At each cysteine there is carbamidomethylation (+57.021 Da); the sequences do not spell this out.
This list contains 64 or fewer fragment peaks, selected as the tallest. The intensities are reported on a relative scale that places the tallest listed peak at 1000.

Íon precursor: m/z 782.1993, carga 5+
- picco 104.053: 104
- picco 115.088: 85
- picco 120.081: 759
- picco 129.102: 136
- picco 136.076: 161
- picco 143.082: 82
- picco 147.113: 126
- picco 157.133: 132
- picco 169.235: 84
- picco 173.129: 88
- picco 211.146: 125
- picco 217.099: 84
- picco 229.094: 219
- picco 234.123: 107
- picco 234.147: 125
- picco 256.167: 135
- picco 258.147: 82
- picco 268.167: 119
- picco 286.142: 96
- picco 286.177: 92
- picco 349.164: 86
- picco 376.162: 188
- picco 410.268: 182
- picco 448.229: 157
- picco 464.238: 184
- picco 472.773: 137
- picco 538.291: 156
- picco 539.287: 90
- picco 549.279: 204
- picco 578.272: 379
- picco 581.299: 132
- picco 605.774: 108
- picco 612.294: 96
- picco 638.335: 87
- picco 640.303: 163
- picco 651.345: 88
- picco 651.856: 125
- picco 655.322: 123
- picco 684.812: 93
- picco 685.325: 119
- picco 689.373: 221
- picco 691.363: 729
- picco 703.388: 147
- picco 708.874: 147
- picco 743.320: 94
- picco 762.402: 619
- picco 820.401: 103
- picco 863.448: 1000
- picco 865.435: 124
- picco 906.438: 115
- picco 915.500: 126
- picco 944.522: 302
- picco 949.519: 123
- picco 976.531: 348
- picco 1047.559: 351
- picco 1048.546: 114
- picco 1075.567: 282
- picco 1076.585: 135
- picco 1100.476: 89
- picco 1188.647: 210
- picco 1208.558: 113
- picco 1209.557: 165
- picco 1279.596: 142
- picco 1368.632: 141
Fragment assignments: y1 +K 147.113, y2 +S 234.147, y4 +TE 464.238, y5 +N 578.272, y6 +L 691.363, y7 +A 762.402, y8 +T 863.448, y9 +I 976.531, y10 +A 1047.559, b2 +AA 143.082, b3 +I 256.167, b7 703.388, b9 +IQ 944.522, b9++ 472.773, b10 +M 1075.567, b10++ 538.291, b11 +L 1188.647, b12++ +N 651.856, b13++ +N 708.874, y1-H2O 129.102, b16-H2O++ 865.435, a2 115.088, int(IP) 211.146, int(NN) 229.094, int(AIT-H2O) 268.167, int(AIT) 286.177, int(PNH) 349.164, int(NNF) 376.162, int(PNHV) 448.229, int(PSNLH) 549.279, int(PNHVIQ) 689.373, imm M 104.053, imm F 120.081
Proposed sequence: AAIPNHVIQMLNNFPSNLHPMSQFSAAITALNTESK
Certainty: 90%
Formula: C172H272N48O52S2; Calculated mass: 3905.9557 Da; Precursor mass error: +1.1 ppm; Explained intensity: 70%

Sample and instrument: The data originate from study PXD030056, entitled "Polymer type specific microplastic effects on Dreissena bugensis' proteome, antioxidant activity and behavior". Taxonomy: Dreissena rostriformis bugensis. The sample: material: digestive gland. The enzyme used for digestion was trypsin. Spectrometer: Q Exactive HF-X.